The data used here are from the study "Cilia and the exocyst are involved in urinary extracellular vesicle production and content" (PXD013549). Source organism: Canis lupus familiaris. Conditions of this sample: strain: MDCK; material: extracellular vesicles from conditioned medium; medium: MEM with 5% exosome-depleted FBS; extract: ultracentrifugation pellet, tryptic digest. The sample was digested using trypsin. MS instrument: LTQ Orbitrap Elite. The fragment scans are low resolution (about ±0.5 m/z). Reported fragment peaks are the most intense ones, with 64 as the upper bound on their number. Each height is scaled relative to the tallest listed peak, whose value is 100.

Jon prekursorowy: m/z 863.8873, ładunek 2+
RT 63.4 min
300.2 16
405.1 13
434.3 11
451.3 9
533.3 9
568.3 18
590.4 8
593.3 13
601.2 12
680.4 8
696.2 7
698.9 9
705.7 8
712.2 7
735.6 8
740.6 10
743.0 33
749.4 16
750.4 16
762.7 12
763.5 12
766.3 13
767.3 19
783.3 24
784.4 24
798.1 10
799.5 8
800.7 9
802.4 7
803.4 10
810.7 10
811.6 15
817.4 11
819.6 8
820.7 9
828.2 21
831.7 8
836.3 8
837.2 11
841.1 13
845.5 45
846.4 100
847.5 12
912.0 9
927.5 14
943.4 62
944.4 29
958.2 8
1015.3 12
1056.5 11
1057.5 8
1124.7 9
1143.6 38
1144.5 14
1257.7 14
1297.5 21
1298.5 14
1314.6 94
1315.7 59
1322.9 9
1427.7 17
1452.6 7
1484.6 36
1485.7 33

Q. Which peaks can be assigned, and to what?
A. 405.1 [y3+], 568.3 [y4+], 696.2 [y5+], 783.3 [y6+], 943.4 [y7+], 1056.5 [y8+], 1143.6 [y9+], 1314.6 [y11+], 1427.7 [y12+], 1484.6 [y13+], 743.0 [y13++], 300.2 [b3+], 784.4 [b8+], 798.1 [y14-H2O++], 767.3 [b8-NH3+], 927.5 [b9-NH3+], 766.3 [y6-NH3+ or b8-H2O+], 1057.5 [y8+ iso1], 1144.5 [y9+ iso1], 1315.7 [y11+ iso1], 1485.7 [y13+ iso1]

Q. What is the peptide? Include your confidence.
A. NQGIGNSLC(+57.02)SQYEEK
Posterior probability: 0.99

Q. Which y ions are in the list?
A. y3, y4, y5, y6, y7, y8, y9, y11, y12 and y13.